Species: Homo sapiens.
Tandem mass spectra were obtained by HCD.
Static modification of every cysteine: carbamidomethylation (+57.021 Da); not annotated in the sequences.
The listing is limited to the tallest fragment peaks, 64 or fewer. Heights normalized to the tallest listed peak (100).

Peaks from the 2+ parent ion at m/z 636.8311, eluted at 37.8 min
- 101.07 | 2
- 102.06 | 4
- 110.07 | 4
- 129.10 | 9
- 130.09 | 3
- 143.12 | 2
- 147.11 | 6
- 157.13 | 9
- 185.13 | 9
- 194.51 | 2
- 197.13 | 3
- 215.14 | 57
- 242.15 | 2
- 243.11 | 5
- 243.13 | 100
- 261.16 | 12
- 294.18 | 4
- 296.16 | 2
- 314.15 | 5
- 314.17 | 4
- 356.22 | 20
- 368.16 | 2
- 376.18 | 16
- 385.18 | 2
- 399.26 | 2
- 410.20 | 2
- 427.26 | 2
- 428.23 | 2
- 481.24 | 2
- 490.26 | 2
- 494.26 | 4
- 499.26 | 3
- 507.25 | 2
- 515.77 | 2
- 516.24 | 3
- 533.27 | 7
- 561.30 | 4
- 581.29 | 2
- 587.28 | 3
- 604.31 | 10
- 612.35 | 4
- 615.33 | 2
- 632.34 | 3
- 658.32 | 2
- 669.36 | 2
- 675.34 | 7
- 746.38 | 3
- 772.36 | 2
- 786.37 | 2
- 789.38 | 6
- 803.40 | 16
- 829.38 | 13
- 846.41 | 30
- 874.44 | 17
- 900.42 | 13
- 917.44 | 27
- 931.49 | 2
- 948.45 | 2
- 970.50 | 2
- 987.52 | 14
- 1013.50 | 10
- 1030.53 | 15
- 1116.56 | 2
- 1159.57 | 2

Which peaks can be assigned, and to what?
mz,ion
102.06,immonium E
129.10,y1-H2O+
130.09,y1-NH3+
147.11,y1+
157.13,LA-CO internal
185.13,LA internal
215.14,a2+
242.15,LAG internal
243.11,AGN internal
243.13,b2+
296.16,ELA-H2O internal
314.15,AGNA internal
314.17,ELA internal
356.22,b3+
399.26,a4+
427.26,b4+
507.25,y10-NH3++
515.77,y10++
516.24,y4-NH3+
533.27,y4+
581.29,b6-NH3+
587.28,y5-NH3+
604.31,y5+
658.32,y6-NH3+
669.36,b7+
675.34,y6+
772.36,y7-NH3+
789.38,y7+
829.38,y8-NH3+
846.41,y8+
900.42,y9-NH3+
917.44,y9+
1013.50,y10-NH3+
1030.53,y10+
1159.57,y11+

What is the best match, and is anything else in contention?
1. LELAGNAARDN[+0.9840]K (90%)
2. LELAGNAAR[+0.9840]DNK (5%)
The fragments leave the site open.